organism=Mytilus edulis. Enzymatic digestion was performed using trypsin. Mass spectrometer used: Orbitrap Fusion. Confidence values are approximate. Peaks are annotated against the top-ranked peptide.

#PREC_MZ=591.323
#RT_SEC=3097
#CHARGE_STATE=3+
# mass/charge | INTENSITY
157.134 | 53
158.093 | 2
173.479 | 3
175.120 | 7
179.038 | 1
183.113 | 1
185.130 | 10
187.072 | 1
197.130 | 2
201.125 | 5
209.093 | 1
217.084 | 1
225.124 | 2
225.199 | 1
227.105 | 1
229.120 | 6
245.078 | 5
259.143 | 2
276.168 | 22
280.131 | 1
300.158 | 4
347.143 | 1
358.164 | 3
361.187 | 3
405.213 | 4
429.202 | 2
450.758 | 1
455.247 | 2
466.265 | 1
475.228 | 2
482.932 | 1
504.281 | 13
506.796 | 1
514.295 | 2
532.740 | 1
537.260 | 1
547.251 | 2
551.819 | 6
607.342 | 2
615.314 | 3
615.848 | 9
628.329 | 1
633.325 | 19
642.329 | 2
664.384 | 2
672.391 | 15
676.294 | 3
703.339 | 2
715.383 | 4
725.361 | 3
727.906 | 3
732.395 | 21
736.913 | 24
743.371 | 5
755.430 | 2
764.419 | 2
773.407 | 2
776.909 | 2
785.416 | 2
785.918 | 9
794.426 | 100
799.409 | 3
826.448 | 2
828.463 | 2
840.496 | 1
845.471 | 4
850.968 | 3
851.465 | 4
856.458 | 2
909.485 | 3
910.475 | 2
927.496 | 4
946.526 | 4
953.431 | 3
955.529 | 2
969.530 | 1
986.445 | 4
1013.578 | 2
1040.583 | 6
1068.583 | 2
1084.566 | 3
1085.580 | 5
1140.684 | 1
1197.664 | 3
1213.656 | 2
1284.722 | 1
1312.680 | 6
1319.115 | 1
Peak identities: 175.120 [y(1)+ +R], 276.168 [y(2)+ +T], 405.213 [y(3)+ +E], 504.281 [y(4)+ +V], 633.325 [y(5)+ +E], 732.395 [y(6)+ +V], 845.471 [y(7)+ +L], 946.526 [y(8)+ +T], 551.819 [y(9)++ +R], 615.848 [y(10)++ +Q], 672.391 [y(11)++ +L], 736.913 [y(12)++ +E], 794.426 [y(13)++ +D], 850.968 [y(14)++ +I], 185.130 [b(2)+ +AI], 300.158 [b(3)+ +D], 429.202 [b(4)+ +E], 826.448 [b(7)+ +LQR], 927.496 [b(8)+ +T], 1040.583 [b(9)+ +L], 158.093 [y(1)-NH3+], 259.143 [y(2)-NH3+], 615.314 [y(5)-H2O+], 1213.656 [y(10)-NH3+], 727.906 [y(12)-H2O++], 785.416 [y(13)-H2O++], 785.918 [y(13)-NH3++], 909.485 [b(8)-H2O+], 910.475 [b(8)-NH3+], 455.247 [b(8)-H2O++], 157.134 [a(2)+], 201.125 [int(ID-CO)], 217.084 [int(DE-CO)], 229.120 [int(ID)], 245.078 [int(DE)], 358.164 [int(IDE)], 851.465 [y(14)++ 13C]
Best match: AIDELQRTLVEVETR
Est. probability: 0.99
Calculated mass: 1770.9476 Da
Intensity explained: 78%
Cleavages seen: 14 of 14
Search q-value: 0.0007
Protein's organism: Mytilus edulis
Stretches of unproven order: none